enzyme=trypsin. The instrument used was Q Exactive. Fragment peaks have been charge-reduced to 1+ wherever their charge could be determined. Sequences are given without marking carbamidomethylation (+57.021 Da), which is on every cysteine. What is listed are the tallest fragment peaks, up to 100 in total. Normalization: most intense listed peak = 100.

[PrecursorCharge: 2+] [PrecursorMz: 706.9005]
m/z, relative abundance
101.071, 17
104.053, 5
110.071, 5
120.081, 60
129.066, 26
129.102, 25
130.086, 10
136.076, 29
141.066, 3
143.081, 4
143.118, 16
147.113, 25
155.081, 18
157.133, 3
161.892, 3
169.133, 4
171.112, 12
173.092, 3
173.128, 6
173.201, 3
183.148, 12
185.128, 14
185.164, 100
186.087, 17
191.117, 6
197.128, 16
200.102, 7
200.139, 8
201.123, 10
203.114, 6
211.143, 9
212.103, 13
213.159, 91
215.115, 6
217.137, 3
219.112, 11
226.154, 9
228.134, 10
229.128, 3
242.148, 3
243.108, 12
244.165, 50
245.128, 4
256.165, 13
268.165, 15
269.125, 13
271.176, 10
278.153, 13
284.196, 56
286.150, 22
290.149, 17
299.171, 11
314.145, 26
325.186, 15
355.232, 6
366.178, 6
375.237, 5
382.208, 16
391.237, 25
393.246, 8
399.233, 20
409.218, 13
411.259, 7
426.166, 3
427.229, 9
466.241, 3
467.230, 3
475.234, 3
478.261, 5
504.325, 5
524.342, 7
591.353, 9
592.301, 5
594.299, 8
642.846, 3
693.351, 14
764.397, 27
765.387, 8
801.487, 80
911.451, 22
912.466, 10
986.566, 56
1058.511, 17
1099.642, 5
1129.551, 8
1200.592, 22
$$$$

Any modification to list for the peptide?
No modifications to list.

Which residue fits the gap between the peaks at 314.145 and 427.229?
Between the peaks lies a gap of 113.084, matching leucine or isoleucine (L/I), for which the residue mass is 113.084.

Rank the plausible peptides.
- GAAGGIGQPLSLLMK (almost certain)

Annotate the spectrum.
a2 at 101.071 | M immonium at 104.053 | b2 at 129.066 | y1-18 at 129.102 | y1-17 at 130.086 | y1 at 147.113 | internal AGG at 186.087 | b3 at 200.102 | internal GGI at 228.134 | y2 at 278.153 | a5 at 286.150 | internal IGQ at 299.171 | b5 at 314.145 | y3 at 391.237 | a6 at 399.233 | b6-18 at 409.218 | internal PLSL at 411.259 | b6 at 427.229 | b7-18 at 466.241 | y4 at 504.325 | internal PLSLL at 524.342 | y5 at 591.353 | b8-18 at 594.299 | y7 at 801.487 | y9 at 986.566 | y10 at 1099.642